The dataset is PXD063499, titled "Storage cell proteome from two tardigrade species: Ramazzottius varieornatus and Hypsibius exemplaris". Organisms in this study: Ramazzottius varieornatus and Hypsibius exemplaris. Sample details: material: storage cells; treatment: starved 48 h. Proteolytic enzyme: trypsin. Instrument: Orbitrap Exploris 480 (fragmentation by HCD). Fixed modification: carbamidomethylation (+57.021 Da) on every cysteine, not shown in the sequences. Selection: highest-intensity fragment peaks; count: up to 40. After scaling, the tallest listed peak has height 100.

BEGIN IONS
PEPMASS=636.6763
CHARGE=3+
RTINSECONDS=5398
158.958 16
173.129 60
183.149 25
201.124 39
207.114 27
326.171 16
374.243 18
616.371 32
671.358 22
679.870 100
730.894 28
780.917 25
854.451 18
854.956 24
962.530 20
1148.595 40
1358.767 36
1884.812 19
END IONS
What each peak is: {"374.243": "y3 +NIK", "616.371": "y5 +EL", "962.530": "y7 +KW[Dioxidation]", "1148.595": "y9 +DA", "679.870": "y11^2 +PI", "780.917": "y13^2 +TT", "854.451": "y14^2 +F", "201.124": "b2 +LS", "671.358": "y11-NH3^2", "173.129": "a2", "326.171": "int PID", "854.956": "y14^2+i"}
Likeliest peptide: LSFTTPIDAKW[Dioxidation]ELNIK
Conf.: 0.40